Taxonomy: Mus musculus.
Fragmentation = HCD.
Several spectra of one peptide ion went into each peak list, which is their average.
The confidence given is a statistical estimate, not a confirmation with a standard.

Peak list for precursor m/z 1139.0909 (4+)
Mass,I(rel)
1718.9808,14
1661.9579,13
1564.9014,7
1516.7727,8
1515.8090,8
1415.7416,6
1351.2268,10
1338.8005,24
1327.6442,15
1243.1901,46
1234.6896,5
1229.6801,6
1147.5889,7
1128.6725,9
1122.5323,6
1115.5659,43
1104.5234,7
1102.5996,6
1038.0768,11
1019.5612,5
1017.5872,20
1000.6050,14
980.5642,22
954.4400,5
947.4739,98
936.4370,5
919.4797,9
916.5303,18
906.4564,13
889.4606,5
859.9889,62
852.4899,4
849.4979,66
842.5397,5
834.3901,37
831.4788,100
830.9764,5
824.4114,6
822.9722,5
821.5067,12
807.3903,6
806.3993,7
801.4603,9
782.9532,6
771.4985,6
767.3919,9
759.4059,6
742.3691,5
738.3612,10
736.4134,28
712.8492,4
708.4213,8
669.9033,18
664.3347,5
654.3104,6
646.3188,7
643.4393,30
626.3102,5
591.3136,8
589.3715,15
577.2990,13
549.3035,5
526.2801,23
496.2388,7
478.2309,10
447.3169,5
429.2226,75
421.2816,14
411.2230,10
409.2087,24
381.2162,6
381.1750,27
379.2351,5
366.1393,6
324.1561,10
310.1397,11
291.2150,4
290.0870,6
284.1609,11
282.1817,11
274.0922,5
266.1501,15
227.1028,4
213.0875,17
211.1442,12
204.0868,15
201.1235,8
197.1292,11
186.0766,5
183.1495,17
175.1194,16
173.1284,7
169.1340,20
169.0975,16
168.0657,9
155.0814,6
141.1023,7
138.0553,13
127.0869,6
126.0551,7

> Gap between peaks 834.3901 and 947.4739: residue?
The spacing comes out at 113.0838. That corresponds to leucine or isoleucine (L/I), residue mass 113.0841.

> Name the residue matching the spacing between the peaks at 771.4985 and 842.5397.
The gap amounts to 71.0412; the matching residue is alanine (A) at residue mass 71.0371.

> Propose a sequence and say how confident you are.
[iTRAQ4plex]-ASGS[Phospho]PPLLPAPDPVSLESEPIAEDGALGPPEPIQGTAQPVK[iTRAQ4plex]R
Confidence in the match: strong
Other possibilities: [iTRAQ4plex]-AS[Phospho]GSPPLLPAPDPVSLESEPIAEDGALGPPEPIQGTAQPVK[iTRAQ4plex]R [very weak]
Too few site-determining ions to place the modification firmly.

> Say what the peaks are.
831.4788 -> y14++ | 947.4739 -> b8 | 429.2226 -> b4-H3PO4 | 849.4979 -> b8-H3PO4 | 859.9889 -> y15++ | 1243.1901 -> y23++ | 1115.5659 -> b10 | 834.3901 -> b7 | 643.4393 -> y4 | 736.4134 -> b7-H3PO4 | 381.1750 -> internal-PAPD | 409.2087 -> internal-PDPV | 1338.8005 -> y11 | 526.2801 -> b5-H3PO4 | 980.5642 -> y18++ | 169.1340 -> internal-PV-CO | 1017.5872 -> b10-H3PO4 | 669.9033 -> y11++ | 916.5303 -> y16++ | 213.0875 -> internal-PD | 183.1495 -> internal-PL-CO | 175.1194 -> y1 | 169.0975 -> internal-PA | 266.1501 -> internal-PAP | 1327.6442 -> b12 | 589.3715 -> internal-PPLLPA | 421.2816 -> internal-PPLL | 1718.9808 -> y15 | 1000.6050 -> y8 | 577.2990 -> internal-PAPDPV | 1661.9579 -> y14 | 211.1442 -> internal-PL | 284.1609 -> internal-PVS | 197.1292 -> internal-PV | 310.1397 -> internal-PDP | 282.1817 -> internal-LPA | 1038.0768 -> y19++ | 1351.2268 -> y25++ | 324.1561 -> internal-PPE | 478.2309 -> internal-PAPDP | 411.2230 -> internal-EPIA | 1128.6725 -> y9 | 919.4797 -> a8 | 1515.8090 -> y28++ | 201.1235 -> internal-SL | 1564.9014 -> y13 | 173.1284 -> internal-SL-CO | 496.2388 -> internal-PDPVS | 806.3993 -> a7 | 141.1023 -> internal-PA-CO | 1415.7416 -> y26++ | 771.4985 -> y5 | 1102.5996 -> y20++ | 1229.6801 -> b12-H3PO4 | 807.3903 -> a7 isotope | 782.9532 -> y13++ | 127.0869 -> internal-GP-CO | 155.0814 -> internal-GP | 447.3169 -> y2 | 842.5397 -> y6 | 822.9722 -> y14-NH3++ | 379.2351 -> internal-LPAP | 227.1028 -> internal-EP

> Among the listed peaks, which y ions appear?
y1, y2, y4, y5, y6, y8, y9, y11, y13, y14, y15, y16, y18, y19, y20, y23, y25, y26 and y28.

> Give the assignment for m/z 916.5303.
Assignment for m/z 916.5303: y16++, i.e. the last 16 residues (LGPPEPIQGTAQPVKR), charge 2+.